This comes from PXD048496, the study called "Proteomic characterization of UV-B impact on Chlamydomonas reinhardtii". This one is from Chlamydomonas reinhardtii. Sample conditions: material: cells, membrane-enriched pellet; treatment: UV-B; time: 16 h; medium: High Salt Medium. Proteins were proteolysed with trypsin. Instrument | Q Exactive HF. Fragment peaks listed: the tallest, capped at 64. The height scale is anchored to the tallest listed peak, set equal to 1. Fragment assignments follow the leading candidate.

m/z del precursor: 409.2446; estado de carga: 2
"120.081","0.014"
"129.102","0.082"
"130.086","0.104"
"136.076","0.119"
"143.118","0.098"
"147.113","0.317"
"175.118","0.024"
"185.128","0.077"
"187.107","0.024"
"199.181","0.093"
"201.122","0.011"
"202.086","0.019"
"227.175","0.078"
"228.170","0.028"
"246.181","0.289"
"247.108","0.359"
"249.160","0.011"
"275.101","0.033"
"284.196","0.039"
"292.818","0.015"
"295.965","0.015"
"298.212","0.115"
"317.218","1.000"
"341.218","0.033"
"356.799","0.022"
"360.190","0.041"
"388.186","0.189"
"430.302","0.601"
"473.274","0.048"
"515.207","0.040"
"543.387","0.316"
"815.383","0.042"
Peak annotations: {"y_1": 147.113, "y_2": 246.181, "y_3": 317.218, "y_4": 430.302, "y_5": 543.387, "b_2": 275.101, "b_3": 388.186, "y_1-H2O": 129.102, "y_1-NH3": 130.086, "y_2-H2O": 228.170, "a_2": 247.108, "a_3": 360.190, "internal IA": 185.128, "internal LI-CO": 199.181, "internal LI": 227.175, "internal IAV": 284.196, "internal LIA": 298.212, "Imm-Y": 136.076}
Peptide candidates:
  [Gln->pyro-Glu]-QYLIAVK (firm)
Modified residues: cyclisation to pyroglutamate on the N-terminus; Elemental formula: C40H64N8O10; Calculated mass: 816.4745 Da; Cleavages seen: 5 of 6; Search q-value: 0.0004; Protein: Photosystem I reaction center subunit III, chloroplastic (PSAF, P12356); Protein's organism: Chlamydomonas reinhardtii; Observed mass: 816.475 Da; Order not shown by the fragments: Q1-Y2